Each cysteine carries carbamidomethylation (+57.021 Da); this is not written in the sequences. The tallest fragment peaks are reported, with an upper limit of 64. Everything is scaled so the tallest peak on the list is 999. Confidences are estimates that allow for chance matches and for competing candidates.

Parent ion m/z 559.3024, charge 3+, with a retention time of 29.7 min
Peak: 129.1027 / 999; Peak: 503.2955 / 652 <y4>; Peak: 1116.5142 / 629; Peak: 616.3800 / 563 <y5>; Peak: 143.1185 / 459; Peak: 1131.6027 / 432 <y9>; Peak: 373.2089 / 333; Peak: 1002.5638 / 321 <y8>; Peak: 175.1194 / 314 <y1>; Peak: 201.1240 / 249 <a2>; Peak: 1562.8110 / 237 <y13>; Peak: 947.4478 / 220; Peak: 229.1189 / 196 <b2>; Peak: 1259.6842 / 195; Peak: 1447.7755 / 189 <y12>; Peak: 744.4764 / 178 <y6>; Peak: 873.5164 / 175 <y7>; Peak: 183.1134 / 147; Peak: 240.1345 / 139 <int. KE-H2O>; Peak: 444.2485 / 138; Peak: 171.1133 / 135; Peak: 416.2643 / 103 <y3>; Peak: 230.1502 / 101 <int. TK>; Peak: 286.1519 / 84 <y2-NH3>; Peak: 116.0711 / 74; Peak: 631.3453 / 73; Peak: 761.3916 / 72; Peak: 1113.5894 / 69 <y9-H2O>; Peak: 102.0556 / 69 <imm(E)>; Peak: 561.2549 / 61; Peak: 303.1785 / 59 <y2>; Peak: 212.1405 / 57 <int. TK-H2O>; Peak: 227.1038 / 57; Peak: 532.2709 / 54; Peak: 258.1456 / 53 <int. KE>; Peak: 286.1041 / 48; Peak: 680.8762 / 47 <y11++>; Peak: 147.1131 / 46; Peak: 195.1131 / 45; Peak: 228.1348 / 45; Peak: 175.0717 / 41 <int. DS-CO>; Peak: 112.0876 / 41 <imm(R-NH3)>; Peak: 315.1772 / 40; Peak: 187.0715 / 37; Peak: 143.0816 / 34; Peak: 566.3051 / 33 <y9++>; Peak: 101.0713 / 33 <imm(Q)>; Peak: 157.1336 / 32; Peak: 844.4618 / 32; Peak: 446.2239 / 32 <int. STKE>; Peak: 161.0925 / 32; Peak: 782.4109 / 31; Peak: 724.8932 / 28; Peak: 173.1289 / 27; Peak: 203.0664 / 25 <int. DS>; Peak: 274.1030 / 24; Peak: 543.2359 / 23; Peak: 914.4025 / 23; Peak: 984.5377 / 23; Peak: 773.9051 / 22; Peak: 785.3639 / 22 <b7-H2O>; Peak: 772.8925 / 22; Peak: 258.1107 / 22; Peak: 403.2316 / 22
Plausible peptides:
1) LDSTKEEEKLSLQR: 99%
Elemental formula: C70H122N20O27 | Monoisotopic mass: 1674.8788 Da | Bond coverage: 12 of 13 | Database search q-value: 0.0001 | Source protein: OmpA-like domain-containing protein (HMPREF9195_00102, A0AA87TFZ3) | Protein positions: 108-121

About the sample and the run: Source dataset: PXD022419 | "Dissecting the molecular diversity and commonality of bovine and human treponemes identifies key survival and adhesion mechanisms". Sample details: organism: Treponema sp. T19; material: cell pellet. The protein sample was treated with trypsin for digestion. MS instrument: Q Exactive.